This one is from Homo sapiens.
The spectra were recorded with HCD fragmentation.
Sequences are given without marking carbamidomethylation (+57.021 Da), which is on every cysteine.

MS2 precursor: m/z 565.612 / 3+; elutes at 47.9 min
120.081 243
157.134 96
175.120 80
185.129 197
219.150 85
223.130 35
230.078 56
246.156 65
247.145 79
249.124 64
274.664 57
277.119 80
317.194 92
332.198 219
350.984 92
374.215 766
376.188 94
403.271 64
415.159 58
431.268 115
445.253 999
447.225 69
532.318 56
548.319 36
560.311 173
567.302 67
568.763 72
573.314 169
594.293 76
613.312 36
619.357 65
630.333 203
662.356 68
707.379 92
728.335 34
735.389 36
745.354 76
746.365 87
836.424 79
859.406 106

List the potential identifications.
IAFVEFENDGQAGAAR
Reliability: confident, 99%

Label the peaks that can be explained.
ion	m/z
y1	175.120
y2	246.156
y3	317.194
y4	374.215
y5	445.253
y5^2+	223.130
y6	573.314
y7	630.333
y8	745.354
y9	859.406
b2	185.129
b3	332.198
b4	431.268
b5	560.311
b6	707.379
b7	836.424
y7-17	613.312
y8-17	728.335
a2	157.134
a4	403.271
a5	532.318
int. FV-28	219.150
int. ND	230.078
int. FV	247.145
int. EF-28	249.124
int. EF	277.119
int. FVE	376.188
int. NDGQ	415.159
int. AFVE	447.225
imm F	120.081

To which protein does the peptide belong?
U2 small nuclear ribonucleoprotein B'' (SNRPB2, P08579), residues 189 to 204.

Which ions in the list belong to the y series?
y1, y2, y3, y4, y5, y6, y7, y8 and y9.

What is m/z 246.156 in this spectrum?
The peak at m/z 246.156 comes from y2, that is, the last 2 residues (AR), charge 1+.